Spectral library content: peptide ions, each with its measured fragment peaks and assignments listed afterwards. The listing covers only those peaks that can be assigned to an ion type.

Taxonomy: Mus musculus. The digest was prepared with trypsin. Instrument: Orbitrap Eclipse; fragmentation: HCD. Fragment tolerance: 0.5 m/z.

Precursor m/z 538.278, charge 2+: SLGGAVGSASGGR
201.16  0.164 = b2
215.20  0.106 = y2-NH3
258.24  0.127 = b3
368.21  0.115 = b5-H2O
386.22  0.184 = b5
457.41  0.106 = a6
534.38  0.152 = y6
591.39  1.000 = y7
690.45  0.492 = y8
761.37  0.062 = y9
801.38  0.065 = y10-NH3
875.56  0.981 = y11
Probability correct: 99%

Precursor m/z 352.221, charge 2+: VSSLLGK
186.19  0.130 = y2-H2O
187.10  0.383 = b2
204.11  0.601 = y2
317.22  0.497 = y3
343.29  0.430 = p-H2O(2+)
387.22  0.062 = b4
430.25  0.215 = y4
517.35  0.411 = y5
539.32  0.205 = b6-H2O
557.18  0.124 = b6
604.42  1.000 = y6
Probability correct: 98%